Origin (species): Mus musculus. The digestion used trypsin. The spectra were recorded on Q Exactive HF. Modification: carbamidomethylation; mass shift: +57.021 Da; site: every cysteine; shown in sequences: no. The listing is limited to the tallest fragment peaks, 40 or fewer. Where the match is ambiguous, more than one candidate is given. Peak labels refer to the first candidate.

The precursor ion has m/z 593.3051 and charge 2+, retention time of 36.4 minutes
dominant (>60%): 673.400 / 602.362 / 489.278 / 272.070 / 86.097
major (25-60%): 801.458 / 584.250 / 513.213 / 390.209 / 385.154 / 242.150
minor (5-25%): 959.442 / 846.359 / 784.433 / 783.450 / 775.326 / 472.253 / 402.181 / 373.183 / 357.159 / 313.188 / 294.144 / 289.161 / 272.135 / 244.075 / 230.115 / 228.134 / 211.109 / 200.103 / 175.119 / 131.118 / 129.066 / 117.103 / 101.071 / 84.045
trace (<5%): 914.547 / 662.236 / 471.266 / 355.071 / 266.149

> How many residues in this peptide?
10 residues long.

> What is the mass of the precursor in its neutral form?
1184.596 Da. Working: subtract the proton mass 1.00728 from the m/z, then multiply by 2.

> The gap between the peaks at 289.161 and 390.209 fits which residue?
A difference of 101.048 is observed; it matches threonine (T), residue mass 101.048.

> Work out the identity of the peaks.
| m/z | ion |
|---|---|
| 175.119 | y1 +R |
| 289.161 | y2 +N |
| 390.209 | y3 +T |
| 489.278 | y4 +V |
| 602.362 | y5 +I |
| 673.400 | y6 +A |
| 801.458 | y7 +Q |
| 914.547 | y8 +I |
| 272.070 | b2 +(-17.03)-QC |
| 385.154 | b3 +I |
| 513.213 | b4 +Q |
| 584.250 | b5 +A |
| 272.135 | y2-NH3 |
| 373.183 | y3-NH3 |
| 471.266 | y4-H2O |
| 472.253 | y4-NH3 |
| 783.450 | y7-H2O |
| 784.433 | y7-NH3 |
| 84.045 | a1 |
| 244.075 | a2 |
| 357.159 | a3 |
| 200.103 | int QA |
| 242.150 | int IQ |
| 313.188 | int IQA |
| 402.181 | int CIQ |
| 86.097 | immonium L/I |
| 101.071 | immonium Q |

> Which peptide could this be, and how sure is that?
(-17.03)-QCIQAIVTNR
ID confidence: 99%

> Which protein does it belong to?
Lactotransferrin (Ltf, P08071), residues 62 to 71.

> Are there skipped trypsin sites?
It has none.